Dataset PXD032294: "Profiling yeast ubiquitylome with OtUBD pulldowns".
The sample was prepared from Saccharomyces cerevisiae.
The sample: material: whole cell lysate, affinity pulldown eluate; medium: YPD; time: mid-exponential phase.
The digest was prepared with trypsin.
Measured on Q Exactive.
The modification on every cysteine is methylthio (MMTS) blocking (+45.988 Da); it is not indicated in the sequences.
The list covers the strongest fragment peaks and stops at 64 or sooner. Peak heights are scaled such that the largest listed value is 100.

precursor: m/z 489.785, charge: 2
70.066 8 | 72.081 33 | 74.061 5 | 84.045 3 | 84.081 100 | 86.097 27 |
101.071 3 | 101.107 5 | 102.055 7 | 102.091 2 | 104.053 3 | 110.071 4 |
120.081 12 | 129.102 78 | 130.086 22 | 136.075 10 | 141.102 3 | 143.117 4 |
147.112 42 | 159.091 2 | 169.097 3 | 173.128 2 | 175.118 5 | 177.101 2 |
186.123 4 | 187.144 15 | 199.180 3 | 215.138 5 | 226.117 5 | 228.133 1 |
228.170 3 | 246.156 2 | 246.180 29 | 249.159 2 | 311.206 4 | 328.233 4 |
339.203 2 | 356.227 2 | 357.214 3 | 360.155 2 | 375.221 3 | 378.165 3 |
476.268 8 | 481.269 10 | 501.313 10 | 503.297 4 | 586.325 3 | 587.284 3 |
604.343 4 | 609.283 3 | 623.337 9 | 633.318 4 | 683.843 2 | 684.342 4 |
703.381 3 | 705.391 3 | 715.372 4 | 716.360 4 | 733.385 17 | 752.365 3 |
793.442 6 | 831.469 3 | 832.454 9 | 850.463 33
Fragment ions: y1 +K = 147.112 | y2 +V = 246.180 | y3 +E = 375.221 | y4 +T = 476.268 | y5 +F = 623.337 | y7 +GI = 793.442 | y8 +G = 850.463 | b2 +KG = 186.123 | b4 +GI = 356.227 | b5 +F = 503.297 | b6 +T = 604.343 | b7 +E = 733.385 | b8 +V = 832.454 | y1-H2O = 129.102 | y1-NH3 = 130.086 | y2-H2O = 228.170 | y3-H2O = 357.214 | b2-NH3 = 169.097 | b3-NH3 = 226.117 | b4-NH3 = 339.203 | b7-H2O = 715.372 | b7-NH3 = 716.360 | a1 = 101.107 | a4 = 328.233 | a7 = 705.391 | precursor-NH3++ = 481.269 | internal GGI = 228.133 | internal FTE-H2O = 360.155 | internal FTE = 378.165 | Imm-V = 72.081 | Imm-T = 74.061 | Imm-E-H2O = 84.045 | Imm-K-NH3 = 84.081 | Imm-L/I = 86.097 | Imm-E = 102.055 | Imm-F = 120.081
Candidates, best first:
  KGGIFTEVK 99%
Mods: none | Molecular formula: C45H75N11O13 | Monoisotopic mass: 977.5546 Da | Bonds covered: 7 of 8 | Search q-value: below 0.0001 | Source protein: Ubiquitin-activating enzyme E1 1 (UBA1, P22515) | Residues: 251-259 | Species: Saccharomyces cerevisiae | Neutral mass: 977.555 Da | Order not fixed by the main ion series: G3-I4